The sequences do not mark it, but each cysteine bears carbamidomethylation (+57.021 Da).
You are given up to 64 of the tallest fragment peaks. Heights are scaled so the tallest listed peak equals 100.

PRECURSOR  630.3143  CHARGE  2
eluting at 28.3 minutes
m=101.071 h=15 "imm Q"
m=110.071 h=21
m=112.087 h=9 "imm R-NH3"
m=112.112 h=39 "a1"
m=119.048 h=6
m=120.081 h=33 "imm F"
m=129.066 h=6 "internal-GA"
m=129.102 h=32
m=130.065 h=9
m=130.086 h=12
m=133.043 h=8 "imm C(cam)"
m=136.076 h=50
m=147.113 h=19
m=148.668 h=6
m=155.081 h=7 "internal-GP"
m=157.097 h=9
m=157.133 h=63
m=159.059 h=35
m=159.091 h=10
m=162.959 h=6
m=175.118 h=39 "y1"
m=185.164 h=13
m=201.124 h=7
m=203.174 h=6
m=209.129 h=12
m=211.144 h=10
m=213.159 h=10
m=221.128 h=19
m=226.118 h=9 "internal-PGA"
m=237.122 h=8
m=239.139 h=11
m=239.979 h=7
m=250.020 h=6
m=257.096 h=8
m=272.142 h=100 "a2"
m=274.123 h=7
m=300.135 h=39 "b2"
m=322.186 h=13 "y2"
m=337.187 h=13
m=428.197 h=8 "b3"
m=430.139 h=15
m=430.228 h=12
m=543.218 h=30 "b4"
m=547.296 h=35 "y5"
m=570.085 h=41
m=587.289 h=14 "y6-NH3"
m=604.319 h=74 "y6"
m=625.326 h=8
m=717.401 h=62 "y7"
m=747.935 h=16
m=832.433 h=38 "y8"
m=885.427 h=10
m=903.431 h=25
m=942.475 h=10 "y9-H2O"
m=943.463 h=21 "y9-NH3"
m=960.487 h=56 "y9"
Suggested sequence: (+26.02)-LCQDLGPGAFR
Conf.: strong
Modified residues: an acetaldehyde adduct on the N-terminus
Precursor error: +1.0 ppm
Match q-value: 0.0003
Observed mass: 1258.614 Da
Residues the ladder does not order: L1-C2, P7-A9

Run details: The sample was digested using trypsin. Run on Q Exactive HF, fragmented with HCD.